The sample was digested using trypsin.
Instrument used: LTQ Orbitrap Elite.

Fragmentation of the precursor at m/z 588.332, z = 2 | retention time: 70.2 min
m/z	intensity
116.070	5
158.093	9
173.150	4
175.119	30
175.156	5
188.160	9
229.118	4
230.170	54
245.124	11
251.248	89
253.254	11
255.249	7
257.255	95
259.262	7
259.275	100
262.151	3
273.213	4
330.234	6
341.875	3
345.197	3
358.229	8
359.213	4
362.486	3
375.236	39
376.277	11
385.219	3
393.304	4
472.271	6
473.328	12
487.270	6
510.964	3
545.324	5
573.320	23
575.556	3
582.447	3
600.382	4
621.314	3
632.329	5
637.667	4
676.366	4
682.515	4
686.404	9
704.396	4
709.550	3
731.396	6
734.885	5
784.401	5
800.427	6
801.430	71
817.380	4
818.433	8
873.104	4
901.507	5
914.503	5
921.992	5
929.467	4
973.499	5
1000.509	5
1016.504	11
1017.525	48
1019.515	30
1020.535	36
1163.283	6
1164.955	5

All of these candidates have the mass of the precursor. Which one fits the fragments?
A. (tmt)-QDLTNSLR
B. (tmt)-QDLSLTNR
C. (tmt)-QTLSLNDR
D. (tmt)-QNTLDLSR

D, i.e. (tmt)-QNTLDLSR. Count the b and y ions that match: 5 for A, 3 for B, 3 for C and 10 for D.

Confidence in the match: 99%
Fragment annotation: 158.093 y1-NH3+, 175.119 y1+, 230.170 intact tag, 245.124 y2-NH3+, 262.151 y2+, 330.234 a1+, 358.229 b1+, 375.236 y3+, 472.271 b2+, 545.324 a3+, 573.320 b3+, 686.404 b4+, 704.396 y6+, 784.401 b5-NH3+, 800.427 y7-H2O+, 801.430 b5+, 818.433 y7+